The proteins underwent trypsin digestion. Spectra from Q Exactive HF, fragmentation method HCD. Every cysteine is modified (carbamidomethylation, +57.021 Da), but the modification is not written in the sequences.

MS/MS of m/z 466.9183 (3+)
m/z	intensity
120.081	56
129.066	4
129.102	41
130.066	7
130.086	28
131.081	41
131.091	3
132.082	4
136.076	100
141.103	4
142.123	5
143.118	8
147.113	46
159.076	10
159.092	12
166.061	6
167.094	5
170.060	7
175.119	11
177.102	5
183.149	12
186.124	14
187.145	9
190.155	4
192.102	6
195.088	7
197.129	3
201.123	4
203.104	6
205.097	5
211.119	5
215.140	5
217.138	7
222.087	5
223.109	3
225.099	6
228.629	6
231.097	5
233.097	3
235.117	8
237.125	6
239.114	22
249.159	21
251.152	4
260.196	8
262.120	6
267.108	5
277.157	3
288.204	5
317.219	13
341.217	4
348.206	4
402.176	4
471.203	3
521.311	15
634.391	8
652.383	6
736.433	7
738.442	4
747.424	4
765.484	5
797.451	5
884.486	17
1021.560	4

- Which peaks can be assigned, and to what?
  - imm. Y, 136.076
- imm. F, 120.081
- y1, 147.113
- y1-H2O, 129.102
- y1-NH3, 130.086
- int(TH), 239.114
- a2, 249.159
- y8, 884.486
- y5, 521.311
- y3, 317.219
- y2, 260.196
- y6, 634.391
- int(GFG), 262.120
- int(HS), 225.099
- y7, 797.451
- int(GF-CO), 177.102
- int(TH-CO), 211.119
- int(GF), 205.097
- int(YTH), 402.176
- y9, 1021.560
- b2, 277.157
- y1-NH3 M+1, 131.091

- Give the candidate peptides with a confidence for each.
  LYTHSYLGFGLK
Confidence: firm

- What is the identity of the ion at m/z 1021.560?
  m/z 1021.560 is y9: the last 9 residues (HSYLGFGLK), charge 1+.

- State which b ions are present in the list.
  b2.

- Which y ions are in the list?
  y1, y2, y3, y5, y6, y7, y8 and y9.